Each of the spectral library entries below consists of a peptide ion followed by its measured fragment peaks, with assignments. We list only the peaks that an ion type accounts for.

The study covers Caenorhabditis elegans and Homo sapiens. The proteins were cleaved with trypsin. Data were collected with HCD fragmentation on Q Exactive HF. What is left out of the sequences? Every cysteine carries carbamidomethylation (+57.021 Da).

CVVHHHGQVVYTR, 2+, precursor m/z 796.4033
    [110.072,76] [imm(H)]
    [136.077,7] [imm(Y)]
    [158.093,11] [y1-NH3+]
    [175.119,41] [y1+]
    [232.111,39] [a2+]
    [237.135,9] [VH internal]
    [247.131,12] [HH-CO internal]
    [260.106,35] [b2+]
    [275.126,31] [HH internal]
    [359.174,13] [b3+]
    [374.196,7] [VHH internal]
    [422.204,7] [y3-NH3+]
    [439.225,21] [y3+]
    [468.241,22] [a4+]
    [478.224,8] [b8++]
    [480.256,18] [y8++]
    [496.235,38] [b4+]
    [527.753,11] [b9++]
    [538.295,16] [y4+]
    [548.790,30] [y9++]
    [577.280,7] [b10++]
    [605.296,21] [a5+]
    [617.313,39] [y10++]
    [633.291,30] [b5+]
    [666.849,14] [y11++]
    [716.374,8] [y12++]
    [752.340,8] [b6-H2O+]
    [770.350,7] [b6+]
    [787.392,22] [prec-H2O++]
    [787.890,23] [prec-NH3++]
    [822.447,56] [y7+]
    [942.477,8] [y8-NH3+]
    [959.506,100] [y8+]
    [1096.566,73] [y9+]
    [1233.620,24] [y10+]
    [1332.676,10] [y11+]
Match confidence: almost certain, 99%

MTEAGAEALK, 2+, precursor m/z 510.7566
    [74.061,20] [imm(T)]
    [84.045,37] [imm(E-H2O)]
    [84.081,73] [imm(K-NH3)]
    [86.097,81] [imm(L/I)]
    [102.056,34] [imm(E)]
    [104.053,94] [imm(M)]
    [129.103,90] [y1-H2O+]
    [130.087,36] [y1-NH3+]
    [147.113,100] [y1+]
    [205.101,52] [a2+]
    [215.085,32] [b2-H2O+]
    [233.095,17] [b2+]
    [260.197,17] [y2+]
    [331.236,18] [y3+]
    [344.126,13] [b3-H2O+]
    [460.278,11] [y4+]
    [588.336,30] [y6+]
    [659.374,33] [y7+]
    [788.415,31] [y8+]
    [889.454,18] [y9+]
Match confidence: almost certain, 99%

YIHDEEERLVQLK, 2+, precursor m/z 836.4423
    [129.103,31] [y1-H2O+]
    [130.086,15] [y1-NH3+]
    [136.076,34] [imm(Y)]
    [147.113,34] [y1+]
    [228.134,9] [VQ internal]
    [242.150,5] [QL internal]
    [249.160,35] [a2+]
    [251.149,6] [IH internal]
    [253.093,29] [HD internal]
    [260.196,17] [y2+]
    [370.245,8] [y6-NH3++]
    [371.229,8] [y3-NH3+]
    [388.256,7] [y3+]
    [396.207,4] [b3-H2O+]
    [414.215,24] [b3+]
    [487.316,6] [y4+]
    [529.238,7] [b4+]
    [593.283,6] [b9++]
    [642.811,6] [b10++]
    [658.278,5] [b5+]
    [689.355,7] [y11-H2O++]
    [689.854,13] [y11-NH3++]
    [698.366,100] [y11++]
    [706.843,37] [b11++]
    [746.398,4] [y12-NH3++]
    [754.909,6] [y12++]
    [763.377,6] [b12++]
    [827.419,9] [prec-H2O++]
    [885.554,5] [y7+]
    [1014.596,7] [y8+]
    [1143.643,20] [y9+]
    [1185.546,7] [b9+]
    [1258.667,37] [y10+]
    [1284.605,14] [b10+]
    [1378.671,7] [y11-NH3+]
    [1395.713,25] [y11+]
    [1412.655,8] [b11+]
Match confidence: almost certain, 99%

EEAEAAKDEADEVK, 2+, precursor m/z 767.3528
    [115.087,9] [AA-CO internal]
    [129.102,69] [y1-H2O+]
    [130.086,44] [y1-NH3+]
    [143.082,10] [AA internal]
    [147.113,100] [y1+]
    [173.093,9] [EA-CO internal]
    [200.140,8] [AK internal]
    [201.087,40] [EA internal]
    [231.097,42] [a2+]
    [241.083,22] [b2-H2O+]
    [246.181,46] [y2+]
    [259.094,40] [b2+]
    [272.125,23] [AEA internal]
    [312.120,31] [b3-H2O+]
    [330.130,24] [b3+]
    [357.213,11] [y3-H2O+]
    [375.226,14] [y3+]
    [490.251,8] [y4+]
    [538.270,17] [y10++]
    [561.291,12] [y5+]
    [638.307,39] [y12++]
    [690.327,14] [y6+]
    [758.354,35] [prec-H2O++]
    [805.359,32] [y7+]
    [826.357,9] [b8-H2O+]
    [933.442,34] [y8+]
    [973.410,8] [b9+]
    [1004.488,34] [y9+]
    [1075.520,32] [y10+]
    [1159.466,11] [b11+]
    [1204.581,10] [y11+]
    [1270.510,10] [b12-H2O+]
    [1275.603,17] [y12+]
Match confidence: almost certain, 99%